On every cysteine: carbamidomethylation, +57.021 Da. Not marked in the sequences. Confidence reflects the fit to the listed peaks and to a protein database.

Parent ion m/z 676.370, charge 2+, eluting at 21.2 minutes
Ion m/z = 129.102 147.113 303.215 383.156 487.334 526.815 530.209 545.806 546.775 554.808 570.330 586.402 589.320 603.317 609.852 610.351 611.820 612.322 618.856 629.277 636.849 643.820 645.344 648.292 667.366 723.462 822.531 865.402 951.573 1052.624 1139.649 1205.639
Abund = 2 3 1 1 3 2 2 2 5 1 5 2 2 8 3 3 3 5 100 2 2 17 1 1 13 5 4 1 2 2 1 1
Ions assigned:
| m/z | ion |
|---|---|
| 147.113 | y1 |
| 487.334 | y4 |
| 586.402 | y5 |
| 723.462 | y6 |
| 822.531 | y7 |
| 951.573 | y8 |
| 1052.624 | y9 |
| 526.815 | y9^2 |
| 1139.649 | y10 |
| 570.330 | y10^2 |
| 618.856 | y11^2 |
| 530.209 | b5 |
| 629.277 | b6 |
| 865.402 | b8 |
| 546.775 | b10^2 |
| 603.317 | b11^2 |
| 129.102 | y1-H2O |
| 609.852 | y11-H2O^2 |
| 383.156 | b4-H2O |
| 667.366 | prec-H2O^2 |
| 610.351 | y11-H2O^2 M+1 |
Peptide call: DPSTEVHVRAIK, probability 0.99
PTMs: none
Monoisotopic mass: 1350.7256 Da
Observed mass: 1350.725 Da
Order taken from the database: R9-A10

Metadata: Conditions of this sample: run type: standard. The fragmentation method was HCD. Origin: chemical peptide synthesis.